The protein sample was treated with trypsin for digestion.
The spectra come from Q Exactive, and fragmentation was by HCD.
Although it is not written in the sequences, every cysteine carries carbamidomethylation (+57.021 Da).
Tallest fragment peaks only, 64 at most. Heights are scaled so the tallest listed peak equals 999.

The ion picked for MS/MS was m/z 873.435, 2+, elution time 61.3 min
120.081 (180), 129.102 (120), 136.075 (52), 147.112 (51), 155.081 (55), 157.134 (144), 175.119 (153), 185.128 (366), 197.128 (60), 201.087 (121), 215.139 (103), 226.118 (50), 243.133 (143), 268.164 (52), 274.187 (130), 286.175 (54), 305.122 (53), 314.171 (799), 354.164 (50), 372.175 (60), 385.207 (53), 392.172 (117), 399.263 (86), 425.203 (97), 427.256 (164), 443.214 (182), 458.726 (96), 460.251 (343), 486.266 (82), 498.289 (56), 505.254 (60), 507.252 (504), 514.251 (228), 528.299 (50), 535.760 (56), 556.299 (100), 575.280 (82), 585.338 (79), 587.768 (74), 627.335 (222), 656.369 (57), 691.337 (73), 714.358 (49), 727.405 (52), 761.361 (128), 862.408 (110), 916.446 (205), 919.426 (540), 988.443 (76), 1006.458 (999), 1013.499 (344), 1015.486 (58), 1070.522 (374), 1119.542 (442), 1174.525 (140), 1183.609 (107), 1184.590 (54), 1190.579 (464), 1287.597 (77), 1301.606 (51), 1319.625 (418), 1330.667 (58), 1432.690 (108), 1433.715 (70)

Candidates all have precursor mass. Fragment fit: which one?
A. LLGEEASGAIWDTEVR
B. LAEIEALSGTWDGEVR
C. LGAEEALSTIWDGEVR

B, LAEIEALSGTWDGEVR. Matches among the b and y ions: 2 for A, 16 for B and 5 for C.

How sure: 0.90
What each peak is:
- 157.13: a(2)
- 175.12: y(1)
- 185.13: b(2)
- 201.09: internal AE
- 215.14: internal EI-CO
- 243.13: internal EI
- 274.19: y(2)
- 286.18: a(3)
- 314.17: b(3)
- 354.16: internal EIE-H2O
- 372.18: internal EIE
- 399.26: a(4)
- 427.26: b(4)
- 443.21: internal AEIE
- 460.25: y(4)
- 528.30: a(5)
- 556.30: b(5)
- 575.28: y(5)
- 627.34: b(6)
- 761.36: y(6)
- 862.41: y(7)
- 919.43: y(8)
- 988.44: y(9)-H2O
- 1006.46: y(9)
- 1119.54: y(10)
- 1190.58: y(11)
- 1301.61: y(12)-H2O
- 1319.63: y(12)
Probably mixed in: VKETEEQNTDIFLGPPQWLGCR (3+), giving y(3) 392.17, y(4) 505.25, y(5) 691.34, y(7) 916.45, y(8) 1013.50, y(9) 1070.52, b(10) 1174.53, y(10) 1183.61, y(11) 1330.67